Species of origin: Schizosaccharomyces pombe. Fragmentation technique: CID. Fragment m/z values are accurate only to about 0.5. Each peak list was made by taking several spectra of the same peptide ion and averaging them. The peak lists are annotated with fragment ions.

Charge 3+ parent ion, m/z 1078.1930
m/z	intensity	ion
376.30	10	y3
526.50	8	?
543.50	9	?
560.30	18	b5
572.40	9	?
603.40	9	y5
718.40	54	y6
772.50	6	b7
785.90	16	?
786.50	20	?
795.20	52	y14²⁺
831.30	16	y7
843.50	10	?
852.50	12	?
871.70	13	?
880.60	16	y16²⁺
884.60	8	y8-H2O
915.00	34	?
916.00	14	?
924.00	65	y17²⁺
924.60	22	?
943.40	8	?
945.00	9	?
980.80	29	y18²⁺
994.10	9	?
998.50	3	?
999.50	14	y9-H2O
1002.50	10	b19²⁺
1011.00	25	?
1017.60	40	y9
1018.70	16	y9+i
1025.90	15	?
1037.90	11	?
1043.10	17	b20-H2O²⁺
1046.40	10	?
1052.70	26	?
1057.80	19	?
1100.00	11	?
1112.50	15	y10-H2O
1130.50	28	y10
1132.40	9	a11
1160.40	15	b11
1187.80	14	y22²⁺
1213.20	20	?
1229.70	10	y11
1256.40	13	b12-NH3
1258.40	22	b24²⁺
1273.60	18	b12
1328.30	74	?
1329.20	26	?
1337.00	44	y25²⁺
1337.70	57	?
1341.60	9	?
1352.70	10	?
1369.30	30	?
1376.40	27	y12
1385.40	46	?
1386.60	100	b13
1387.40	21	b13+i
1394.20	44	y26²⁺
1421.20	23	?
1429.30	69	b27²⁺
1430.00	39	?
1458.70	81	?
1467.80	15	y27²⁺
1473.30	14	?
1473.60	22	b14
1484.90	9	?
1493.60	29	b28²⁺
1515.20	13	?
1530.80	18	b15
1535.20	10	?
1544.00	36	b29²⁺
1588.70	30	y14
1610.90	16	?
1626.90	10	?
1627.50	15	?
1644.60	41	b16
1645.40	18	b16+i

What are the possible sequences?
NALFNPDSADDLLSGNPDFVIDAIDNIQTK - 99%

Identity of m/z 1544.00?
The signal at m/z 1544.00 corresponds to b29²⁺, namely the first 29 residues (NALFNPDSADDLLSGNPDFVIDAIDNIQT), charge 2+.

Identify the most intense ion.
At m/z 1386.60: b13, corresponding to the first 13 residues (NALFNPDSADDLL), charge 1+.

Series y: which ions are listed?
y3, y5, y6, y7, y9, y10, y11, y12, y14, y16, y17, y18, y22, y25, y26 and y27.

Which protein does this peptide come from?
tRNA threonylcarbamoyladenosine dehydratase (tcd1, O13861), residues 185 to 214.